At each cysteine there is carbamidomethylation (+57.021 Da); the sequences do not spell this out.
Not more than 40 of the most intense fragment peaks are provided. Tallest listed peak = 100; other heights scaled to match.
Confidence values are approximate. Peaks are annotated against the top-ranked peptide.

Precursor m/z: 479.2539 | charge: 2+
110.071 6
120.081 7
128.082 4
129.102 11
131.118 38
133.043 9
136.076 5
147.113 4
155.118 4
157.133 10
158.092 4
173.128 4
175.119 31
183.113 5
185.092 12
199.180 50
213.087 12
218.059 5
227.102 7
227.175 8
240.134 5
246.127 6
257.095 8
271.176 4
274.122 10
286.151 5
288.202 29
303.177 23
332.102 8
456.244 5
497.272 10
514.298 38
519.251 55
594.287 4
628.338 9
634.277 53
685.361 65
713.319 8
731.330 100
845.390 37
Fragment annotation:
* 158.092 = y1-NH3
* 175.119 = y1
* 185.092 = int. PD-CO
* 199.180 = a2
* 213.087 = int. PD
* 227.175 = b2
* 286.151 = y2-NH3
* 303.177 = y2
* 519.251 = y4
* 634.277 = y5
* 713.319 = y6-H2O
* 731.330 = y6
Proposed peptides: {"LLPDSEQR": "confident"}
Precursor mass error: +0.6 ppm; Matched intensity: 50%; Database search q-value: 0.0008; Protein's organism: Spodoptera frugiperda; Measured neutral mass: 956.493 Da

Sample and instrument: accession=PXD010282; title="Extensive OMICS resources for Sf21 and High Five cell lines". The study's record names Spodoptera frugiperda and Trichoplusia ni. Recorded for this sample: strain: Sf21; material: cells; extract: tryptic peptides, high pH reversed-phase prefractionated; method: MaxQuant Andromeda peak list, HCD FTMS. Proteolysis: trypsin. Note that fragments of known charge are reported as if singly charged.